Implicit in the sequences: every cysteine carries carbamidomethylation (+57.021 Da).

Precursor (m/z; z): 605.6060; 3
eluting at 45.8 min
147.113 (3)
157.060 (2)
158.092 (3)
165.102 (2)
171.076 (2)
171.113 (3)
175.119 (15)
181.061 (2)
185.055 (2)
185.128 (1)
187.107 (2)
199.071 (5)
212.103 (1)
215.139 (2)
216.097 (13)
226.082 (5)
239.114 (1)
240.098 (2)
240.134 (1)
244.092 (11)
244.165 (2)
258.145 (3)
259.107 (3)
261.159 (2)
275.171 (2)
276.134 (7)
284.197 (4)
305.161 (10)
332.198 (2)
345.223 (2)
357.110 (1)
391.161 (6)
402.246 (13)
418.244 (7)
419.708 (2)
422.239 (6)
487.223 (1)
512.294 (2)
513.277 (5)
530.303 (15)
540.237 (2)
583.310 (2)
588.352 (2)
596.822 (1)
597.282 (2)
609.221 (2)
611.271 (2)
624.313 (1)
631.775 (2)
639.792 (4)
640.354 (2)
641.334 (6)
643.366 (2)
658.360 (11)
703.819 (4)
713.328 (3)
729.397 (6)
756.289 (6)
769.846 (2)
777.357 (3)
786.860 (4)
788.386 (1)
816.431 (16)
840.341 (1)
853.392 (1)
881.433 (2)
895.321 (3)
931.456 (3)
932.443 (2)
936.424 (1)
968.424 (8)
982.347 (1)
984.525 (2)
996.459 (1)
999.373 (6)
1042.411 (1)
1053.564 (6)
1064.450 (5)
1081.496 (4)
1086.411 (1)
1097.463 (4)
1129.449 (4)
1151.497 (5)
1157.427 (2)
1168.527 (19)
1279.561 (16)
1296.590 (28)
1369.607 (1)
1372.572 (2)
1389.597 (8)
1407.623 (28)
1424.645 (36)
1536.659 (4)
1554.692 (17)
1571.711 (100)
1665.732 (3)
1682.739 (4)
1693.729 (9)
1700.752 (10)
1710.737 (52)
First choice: NEFQQSQDSAQQGGLR and a sodium ion in place of a proton (+21.982 Da), position not fixed by the fragments
Estimated confidence: 90%
Source protein: Uncharacterized protein (g.33526, A0A1B6EZ02) | Location: 20-35
Interpreted peaks: 158.092 is y1-NH3, 171.113 is internal-GL, 175.119 is y1, 216.097 is a2, 226.082 is b2-H2O, 244.092 is b2, 276.134 is internal-FQ, 345.223 is y3, 391.161 is b3, 402.246 is y4, 513.277 is y5-NH3, 530.303 is y5, 639.792 is y12-H2O^2, 641.334 is y6-NH3, 658.360 is y6, 703.819 is y13-H2O^2, 729.397 is y7, 777.357 is y14-H2O^2, 816.431 is y8, 982.347 is b8-NH3, 999.373 is b8, 1081.496 is y10, 1086.411 is b9, 1151.497 is y11-NH3, 1168.527 is y11, 1279.561 is y12-NH3, 1296.590 is y12, 1407.623 is y13-NH3, 1424.645 is y13, 1554.692 is y14-NH3, 1571.711 is y14, 1682.739 is y15-H2O, 1700.752 is y15

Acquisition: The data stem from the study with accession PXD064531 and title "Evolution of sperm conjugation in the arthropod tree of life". Conditions of this sample: organism: Cuerna striata; material: spermatostyles (pooled from several males); extract: SDS-PAGE gel slice, in-gel tryptic digest; fraction: gel slice 4. Proteolysis was carried out with trypsin. Acquisition was done on Orbitrap Fusion Lumos.